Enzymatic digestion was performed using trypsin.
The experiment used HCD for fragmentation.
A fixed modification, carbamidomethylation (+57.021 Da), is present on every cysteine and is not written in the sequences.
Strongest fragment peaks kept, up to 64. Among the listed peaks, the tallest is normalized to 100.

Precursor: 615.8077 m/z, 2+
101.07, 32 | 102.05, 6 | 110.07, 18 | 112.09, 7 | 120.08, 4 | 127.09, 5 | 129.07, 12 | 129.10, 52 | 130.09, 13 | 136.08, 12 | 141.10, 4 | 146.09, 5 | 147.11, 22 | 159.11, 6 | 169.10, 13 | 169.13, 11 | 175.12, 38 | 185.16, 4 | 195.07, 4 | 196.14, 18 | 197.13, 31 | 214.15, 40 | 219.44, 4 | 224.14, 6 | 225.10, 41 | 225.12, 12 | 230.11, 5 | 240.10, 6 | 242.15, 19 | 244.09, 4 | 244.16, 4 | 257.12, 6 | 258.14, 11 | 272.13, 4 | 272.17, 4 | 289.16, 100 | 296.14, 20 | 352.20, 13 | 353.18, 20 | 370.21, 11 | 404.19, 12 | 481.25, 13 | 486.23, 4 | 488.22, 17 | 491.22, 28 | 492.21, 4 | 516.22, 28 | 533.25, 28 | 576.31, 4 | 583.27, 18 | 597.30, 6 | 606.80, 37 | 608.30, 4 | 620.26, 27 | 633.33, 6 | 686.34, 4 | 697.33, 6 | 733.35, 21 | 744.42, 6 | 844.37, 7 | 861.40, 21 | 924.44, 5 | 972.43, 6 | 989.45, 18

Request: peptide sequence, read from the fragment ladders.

Precursor at m/z 615.8077 and 2+, hence neutral mass 1229.601 Da.

Starting from water plus a proton (19.018), the y series reads from the C-terminus:
y1 175.12: +156.10 = R
y2 289.16: +114.04 = N
y3 404.19: +115.03 = tentatively D
y4 491.22: +87.03 = S
y5 620.26: +129.04 = E
y6 733.35: +113.09 = L/I
y7 861.40: +128.05 = Q
Last y -> MH+ (whole peptide): 369.21 = a gap of unknown composition

Here is the b series, read from the N-terminus and starting from a proton (1.007):
b2 242.15: +241.14 = perhaps L/I + Q (order unknown)
b3 370.21: +128.06 = Q

These steps get as far as [241.14 Da]QQLES[115.03 Da]NR, leaving the gaps open. Read L as L or I.

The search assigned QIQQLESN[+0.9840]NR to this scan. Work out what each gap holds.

Gap 241.14 -> QI (241.143)
Gap 115.03 -> N[+0.9840] (115.027)
The whole peptide comes to 1229.600 Da, against 1229.601 measured.

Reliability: confident
Ion assignments: 289.16 y2; 214.15 a2; 175.12 y1; 606.80 precursor-H2O++; 101.07 a1; 491.22 y4; 620.26 y5; 861.40 y7; 733.35 y6; 353.18 b3-NH3; 242.15 b2; 352.20 b3-H2O; 404.19 y3; 225.12 b2-NH3; 370.21 b3; 844.37 y7-NH3; 112.09 immonium R-NH3; 102.05 immonium E; 257.12 int. QQ; 224.14 b2-H2O; 972.43 y8-NH3; 924.44 b8-H2O; 272.13 y2-NH3; 486.23 y8-H2O++